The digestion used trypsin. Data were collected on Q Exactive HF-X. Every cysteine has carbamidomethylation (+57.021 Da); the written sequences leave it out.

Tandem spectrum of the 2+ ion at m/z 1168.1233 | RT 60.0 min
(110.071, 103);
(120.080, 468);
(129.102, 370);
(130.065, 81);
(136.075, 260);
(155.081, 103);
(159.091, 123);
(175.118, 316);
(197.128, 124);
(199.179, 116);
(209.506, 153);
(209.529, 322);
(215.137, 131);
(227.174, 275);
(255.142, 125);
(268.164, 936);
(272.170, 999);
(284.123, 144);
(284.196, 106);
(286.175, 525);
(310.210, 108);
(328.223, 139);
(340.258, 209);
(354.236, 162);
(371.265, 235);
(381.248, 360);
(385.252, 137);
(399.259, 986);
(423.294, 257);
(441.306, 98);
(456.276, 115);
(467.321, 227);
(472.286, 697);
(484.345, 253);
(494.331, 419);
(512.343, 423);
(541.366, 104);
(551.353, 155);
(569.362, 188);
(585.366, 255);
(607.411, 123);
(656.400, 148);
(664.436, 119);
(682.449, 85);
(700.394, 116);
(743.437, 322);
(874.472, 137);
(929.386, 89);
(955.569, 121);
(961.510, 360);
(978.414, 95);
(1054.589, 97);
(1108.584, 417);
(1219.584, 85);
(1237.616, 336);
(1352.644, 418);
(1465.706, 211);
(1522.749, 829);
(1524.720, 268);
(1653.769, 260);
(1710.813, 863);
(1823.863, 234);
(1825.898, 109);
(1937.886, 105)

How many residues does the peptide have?
Residues: 22.

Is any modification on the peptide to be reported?
None.

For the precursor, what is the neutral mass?
The m/z less the proton mass (1.00728), all multiplied by 2, is 2334.232 Da.

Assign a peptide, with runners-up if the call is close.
{"ATLLLLGMGLDEFSMSAISIPR": 0.99}

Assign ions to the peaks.
175.118 [y1 +R] | 272.170 [y2 +P] | 385.252 [y3 +I] | 472.286 [y4 +S] | 585.366 [y5 +I] | 656.400 [y6 +A] | 743.437 [y7 +S] | 874.472 [y8 +M] | 961.510 [y9 +S] | 1108.584 [y10 +F] | 1237.616 [y11 +E] | 1352.644 [y12 +D] | 1522.749 [y14 +GL] | 1710.813 [y16 +GM] | 286.175 [b3 +ATL] | 399.259 [b4 +L] | 512.343 [b5 +L] | 682.449 [b7 +LG] | 255.142 [y2-NH3] | 155.081 [b2-H2O] | 268.164 [b3-H2O] | 381.248 [b4-H2O] | 494.331 [b5-H2O] | 607.411 [b6-H2O] | 664.436 [b7-H2O] | 371.265 [a4] | 484.345 [a5] | 197.128 [int. TL-H2O] | 199.179 [int. LL-CO] | 215.137 [int. TL] | 227.174 [int. LL] | 284.196 [int. LLG] | 310.210 [int. TLL-H2O] | 328.223 [int. TLL] | 340.258 [int. LLL] | 441.306 [int. TLLL] | 120.080 [F immonium]

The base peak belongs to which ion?
Peak m/z 272.170 -> y2: the last 2 residues (PR), charge 1+.

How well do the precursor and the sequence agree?
Computed m/z 1168.1236, giving -0.3 ppm error.